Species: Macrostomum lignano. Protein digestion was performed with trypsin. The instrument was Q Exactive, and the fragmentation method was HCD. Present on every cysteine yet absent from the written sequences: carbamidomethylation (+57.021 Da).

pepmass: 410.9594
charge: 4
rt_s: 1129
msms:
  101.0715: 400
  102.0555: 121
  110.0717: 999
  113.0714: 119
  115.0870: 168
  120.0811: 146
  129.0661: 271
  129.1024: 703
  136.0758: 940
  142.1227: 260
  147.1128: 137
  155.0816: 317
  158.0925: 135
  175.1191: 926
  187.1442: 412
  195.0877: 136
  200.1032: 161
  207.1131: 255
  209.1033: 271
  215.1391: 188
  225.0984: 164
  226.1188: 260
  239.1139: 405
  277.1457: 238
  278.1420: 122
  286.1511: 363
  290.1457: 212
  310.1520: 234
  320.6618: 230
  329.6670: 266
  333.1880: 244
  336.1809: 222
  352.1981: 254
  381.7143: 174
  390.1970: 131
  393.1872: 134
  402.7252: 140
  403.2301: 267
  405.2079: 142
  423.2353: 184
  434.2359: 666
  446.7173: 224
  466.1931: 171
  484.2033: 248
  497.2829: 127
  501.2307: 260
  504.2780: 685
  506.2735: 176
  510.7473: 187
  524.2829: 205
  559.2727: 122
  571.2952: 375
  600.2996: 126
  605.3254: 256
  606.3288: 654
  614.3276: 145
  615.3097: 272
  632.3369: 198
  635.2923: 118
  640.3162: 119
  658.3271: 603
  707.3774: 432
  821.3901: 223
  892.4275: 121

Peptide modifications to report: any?
Negative.

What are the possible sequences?
ITHATPGAAYSHTASR [near certain]

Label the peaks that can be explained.
175.1191: y1 +R; 333.1880: y3 +AS; 434.2359: y4 +T; 571.2952: y5 +H; 286.1511: y5²⁺; 658.3271: y6 +S; 329.6670: y6²⁺; 821.3901: y7 +Y; 892.4275: y8 +A; 446.7173: y8²⁺; 510.7473: y10²⁺ +GA; 559.2727: y11²⁺ +P; 215.1391: b2 +IT; 352.1981: b3 +H; 423.2353: b4 +A; 524.2829: b5 +T; 158.0925: y1-NH3; 277.1457: y5-H2O²⁺; 640.3162: y6-H2O; 320.6618: y6-H2O²⁺; 506.2735: b5-H2O; 187.1442: a2; 101.0715: internal-GA-CO; 129.0661: internal-GA; 155.0816: internal-PG; 200.1032: internal-GAA; 209.1033: internal-HA; 225.0984: internal-SH; 226.1188: internal-PGA; 239.1139: internal-TH; 310.1520: internal-THA; 110.0717: imm. H; 136.0758: imm. Y